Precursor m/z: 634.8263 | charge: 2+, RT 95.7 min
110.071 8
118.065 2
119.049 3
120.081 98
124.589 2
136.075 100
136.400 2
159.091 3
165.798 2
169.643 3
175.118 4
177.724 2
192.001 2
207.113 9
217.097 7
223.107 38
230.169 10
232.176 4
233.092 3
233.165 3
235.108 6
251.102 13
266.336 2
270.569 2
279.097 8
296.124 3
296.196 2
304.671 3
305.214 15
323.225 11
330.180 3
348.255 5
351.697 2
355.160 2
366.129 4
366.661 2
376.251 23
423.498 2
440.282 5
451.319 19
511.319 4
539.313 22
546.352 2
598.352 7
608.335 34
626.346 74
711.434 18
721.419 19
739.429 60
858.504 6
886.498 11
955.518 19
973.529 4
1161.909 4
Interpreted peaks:
y2 296.124
b1 376.251
b2 539.313
b3 626.346
b4 739.429
b5 886.498
b6 973.529
y2-NH3 279.097
y3-NH3 366.129
b3-H2O 608.335
b4-H2O 721.419
b6-H2O 955.518
a1 348.255
a2 511.319
a3 598.352
a4 711.434
a5 858.504
int. FS-CO 207.113
int. FS-H2O 217.097
int. YS-CO 223.107
int. YS-H2O 233.092
int. FS 235.108
int. YS 251.102
imm(F) 120.081
imm(Y) 136.075
whole tag 305.214
Best candidate: [TMTpro]-AYSLFSYN (high, 99%)
Molecular formula: C54[13C]7H86N10[15N]2O17
Bond coverage: 6 of 7
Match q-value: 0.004
From protein: Serum amyloid P-component (APCS, P02743)
Taxon: Homo sapiens
Specificity: one end was not made by the enzyme

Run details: Species: Homo sapiens. Cleaved with trypsin. The mass spectrometer used was Orbitrap Exploris 480, with HCD as the fragmentation method.